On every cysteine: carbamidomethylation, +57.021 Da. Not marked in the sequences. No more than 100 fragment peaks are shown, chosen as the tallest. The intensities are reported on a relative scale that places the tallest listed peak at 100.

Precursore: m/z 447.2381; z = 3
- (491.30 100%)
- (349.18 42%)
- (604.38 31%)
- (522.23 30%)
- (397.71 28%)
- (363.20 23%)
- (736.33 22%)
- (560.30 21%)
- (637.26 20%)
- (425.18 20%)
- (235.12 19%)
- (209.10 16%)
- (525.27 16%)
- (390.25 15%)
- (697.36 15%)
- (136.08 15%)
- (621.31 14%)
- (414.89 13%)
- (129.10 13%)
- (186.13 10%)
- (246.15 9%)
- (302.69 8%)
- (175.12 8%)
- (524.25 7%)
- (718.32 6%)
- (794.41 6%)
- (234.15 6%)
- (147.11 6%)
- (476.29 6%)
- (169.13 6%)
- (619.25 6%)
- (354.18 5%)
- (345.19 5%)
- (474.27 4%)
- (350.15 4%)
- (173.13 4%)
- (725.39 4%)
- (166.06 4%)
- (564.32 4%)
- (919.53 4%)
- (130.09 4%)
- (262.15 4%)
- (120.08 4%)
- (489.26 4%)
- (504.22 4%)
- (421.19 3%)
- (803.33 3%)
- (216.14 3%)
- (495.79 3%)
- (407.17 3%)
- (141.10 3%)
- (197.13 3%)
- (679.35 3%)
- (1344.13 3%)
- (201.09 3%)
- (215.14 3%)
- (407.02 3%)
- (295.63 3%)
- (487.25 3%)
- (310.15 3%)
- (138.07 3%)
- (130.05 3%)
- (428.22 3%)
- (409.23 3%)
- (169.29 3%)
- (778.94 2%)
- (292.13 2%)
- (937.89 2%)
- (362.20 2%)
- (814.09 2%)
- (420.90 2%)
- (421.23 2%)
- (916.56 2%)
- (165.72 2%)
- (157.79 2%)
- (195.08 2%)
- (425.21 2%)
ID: DPHATDVITSRK, probability 0.99
Modified residues: none
Molecular formula: C56H94N18O20
Theoretical neutral mass: 1338.6892 Da
Mass error: +2.5 ppm
Explained intensity: 54%
Bonds covered: 9 of 11
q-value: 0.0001
Protein match: La-related protein 1-like (LOC113508673, A0A7E5X2W4)
Position in protein: 962-973
Order taken from the database: D1-P2, S10-R11
Fragment ions:
  129.10 y1-H2O
  130.09 y1-NH3
  147.11 y1
  195.08 b2-H2O
  197.13 int IT-H2O
  209.10 int HA
  215.14 int IT
  235.12 int PH
  246.15 y4 2+
  302.69 y5 2+
  345.19 int TSR
  350.15 b3
  390.25 y3
  421.19 b4
  425.18 int HATD
  474.27 y4-NH3
  491.30 y4
  495.79 y9 2+
  504.22 b5-H2O
  522.23 b5
  564.32 y10 2+
  604.38 y5
  619.25 b6-H2O
  621.31 int PHATDV
  637.26 b6
  718.32 b7-H2O
  736.33 b7
  919.53 y8

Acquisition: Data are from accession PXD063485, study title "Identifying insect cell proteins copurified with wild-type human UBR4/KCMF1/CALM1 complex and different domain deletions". The specimen is from Trichoplusia ni. Experimental condition: strain: High Five cells; material: purified recombinant human UBR4/KCMF1/CALM1 complex with copurified insect proteins; extract: HisTrap affinity and size-exclusion purification. Cleaved with trypsin. Fragmentation by HCD; spectra measured on Orbitrap Exploris 480.